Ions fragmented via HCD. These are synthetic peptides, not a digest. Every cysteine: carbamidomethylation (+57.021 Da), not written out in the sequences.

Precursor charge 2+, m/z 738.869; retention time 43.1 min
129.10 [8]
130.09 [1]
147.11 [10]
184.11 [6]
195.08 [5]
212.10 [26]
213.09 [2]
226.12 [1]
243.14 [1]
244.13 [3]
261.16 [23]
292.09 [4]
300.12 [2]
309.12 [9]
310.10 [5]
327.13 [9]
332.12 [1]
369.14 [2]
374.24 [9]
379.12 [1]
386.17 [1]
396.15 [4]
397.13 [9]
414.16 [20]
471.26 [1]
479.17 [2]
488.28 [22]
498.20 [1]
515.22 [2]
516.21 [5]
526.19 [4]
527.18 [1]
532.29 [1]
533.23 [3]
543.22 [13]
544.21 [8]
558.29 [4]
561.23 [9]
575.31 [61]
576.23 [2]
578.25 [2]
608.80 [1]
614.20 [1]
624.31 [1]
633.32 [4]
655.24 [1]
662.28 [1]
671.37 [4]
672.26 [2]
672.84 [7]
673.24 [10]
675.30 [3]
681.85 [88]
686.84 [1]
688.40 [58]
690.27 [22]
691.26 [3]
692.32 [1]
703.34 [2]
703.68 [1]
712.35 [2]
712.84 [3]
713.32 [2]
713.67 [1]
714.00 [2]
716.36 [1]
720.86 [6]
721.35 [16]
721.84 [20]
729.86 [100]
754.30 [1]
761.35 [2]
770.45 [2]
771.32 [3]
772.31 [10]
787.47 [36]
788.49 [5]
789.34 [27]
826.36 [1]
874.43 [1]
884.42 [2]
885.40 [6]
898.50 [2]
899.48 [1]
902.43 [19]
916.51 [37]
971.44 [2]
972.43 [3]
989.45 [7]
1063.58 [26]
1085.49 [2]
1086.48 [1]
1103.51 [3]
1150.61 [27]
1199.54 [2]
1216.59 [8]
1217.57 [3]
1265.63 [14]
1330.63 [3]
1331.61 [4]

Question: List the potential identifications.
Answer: NPDSFEVLSNLNK
Certainty: high
Also possible: none found

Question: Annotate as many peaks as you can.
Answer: 129.10 [y1-H2O]; 130.09 [y1-NH3]; 147.11 [y1]; 184.11 [a2]; 195.08 [b2-NH3]; 212.10 [b2]; 213.09 [internal PD]; 243.14 [y2-H2O]; 244.13 [y2-NH3]; 261.16 [y2]; 300.12 [internal PDS]; 309.12 [b3-H2O]; 310.10 [b3-NH3]; 327.13 [b3]; 374.24 [y3]; 386.17 [a4]; 396.15 [b4-H2O]; 397.13 [b4-NH3]; 414.16 [b4]; 471.26 [y4-NH3]; 479.17 [internal DSFE]; 488.28 [y4]; 532.29 [y9^2]; 533.23 [a5]; 543.22 [b5-H2O]; 544.21 [b5-NH3]; 558.29 [y5-NH3]; 561.23 [b5]; 575.31 [y5]; 576.23 [internal PDSFE]; 624.31 [y11-H2O^2]; 633.32 [y11^2]; 662.28 [a6]; 671.37 [y6-NH3]; 672.26 [b6-H2O]; 672.84 [y12-H2O^2]; 675.30 [internal PDSFEV]; 681.85 [y12^2]; 688.40 [y6]; 690.27 [b6]; 729.86 [prec-H2O^2]; 761.35 [a7]; 770.45 [y7-NH3]; 772.31 [b7-NH3]; 787.47 [y7]; 789.34 [b7]; 874.43 [a8]; 884.42 [b8-H2O]; 885.40 [b8-NH3]; 898.50 [y8-H2O]; 899.48 [y8-NH3]; 902.43 [b8]; 916.51 [y8]; 971.44 [b9-H2O]; 972.43 [b9-NH3]; 989.45 [b9]; 1063.58 [y9]; 1085.49 [b10-H2O]; 1086.48 [b10-NH3]; 1103.51 [b10]; 1150.61 [y10]; 1216.59 [b11]; 1265.63 [y11]; 1330.63 [b12]

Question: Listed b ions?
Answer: b2, b3, b4, b5, b6, b7, b8, b9, b10, b11 and b12.

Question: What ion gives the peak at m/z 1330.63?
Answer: For m/z 1330.63, the assignment is b12: the first 12 residues (NPDSFEVLSNLN), charge 1+.